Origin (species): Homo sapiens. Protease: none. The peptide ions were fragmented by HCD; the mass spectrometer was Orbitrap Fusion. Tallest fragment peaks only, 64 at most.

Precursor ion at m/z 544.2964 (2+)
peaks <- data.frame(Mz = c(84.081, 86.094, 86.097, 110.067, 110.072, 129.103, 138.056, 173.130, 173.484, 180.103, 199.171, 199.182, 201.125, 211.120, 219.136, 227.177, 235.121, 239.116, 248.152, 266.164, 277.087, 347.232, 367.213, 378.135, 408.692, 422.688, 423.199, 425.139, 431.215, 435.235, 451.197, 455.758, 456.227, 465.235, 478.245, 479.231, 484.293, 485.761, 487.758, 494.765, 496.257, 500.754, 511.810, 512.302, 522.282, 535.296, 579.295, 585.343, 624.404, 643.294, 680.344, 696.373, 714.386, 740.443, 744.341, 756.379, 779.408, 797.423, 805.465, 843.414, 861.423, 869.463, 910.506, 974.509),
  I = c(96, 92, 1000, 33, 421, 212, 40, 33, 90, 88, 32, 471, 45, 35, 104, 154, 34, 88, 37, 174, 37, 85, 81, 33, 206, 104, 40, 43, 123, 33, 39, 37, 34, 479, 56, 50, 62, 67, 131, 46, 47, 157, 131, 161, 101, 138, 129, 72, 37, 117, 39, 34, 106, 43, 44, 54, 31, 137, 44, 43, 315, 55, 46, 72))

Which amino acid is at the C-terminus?
Residue: valine (V).

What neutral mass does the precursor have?
1086.578 Da, where the mass equals 2 times (m/z − 1.00728).

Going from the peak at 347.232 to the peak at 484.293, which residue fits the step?
Gap: 137.061 | Match: histidine (H) | Residue mass: 137.059

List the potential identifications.
1) ILM[Oxidation]ETHKTV, probability 0.99

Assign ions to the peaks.
immonium L/I (86.097); a2 (199.182); immonium H (110.072); y7 (861.423); internal-HK (266.164); p-CH4SO++ (512.302); b2 (227.177); p-H2O++ (535.296); y7-CH4SO (797.423); y8++ (487.758); y7++ (431.215); y6 (714.386); y2 (219.136); immonium K-NH3 (84.081); internal-TH (239.116); y3 (347.232); internal-THK (367.213); y5 (585.343); y8 (974.509); b8++ (485.761); y4 (484.293); b7 (869.463); internal-ETHK (496.257); y8-CH4SO (910.506); y2-H2O (201.125); b7-CH4SO (805.465); y7-H2O (843.414); internal-M[Oxidation]E (277.087); y8-CH4SO++ (455.758); internal-TH-CO (211.120); y6-H2O (696.373); b7++ (435.235); internal-M[Oxidation]ET (378.135)

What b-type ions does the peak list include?
b2, b7 and b8.

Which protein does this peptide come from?
High affinity copper uptake protein 1 (SLC31A1, O15431), residues 115 to 123.

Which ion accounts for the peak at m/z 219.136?
The identity of the m/z 219.136 peak is y2: the last 2 residues (TV), charge 1+.

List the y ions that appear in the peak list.
y2, y3, y4, y5, y6, y7 and y8.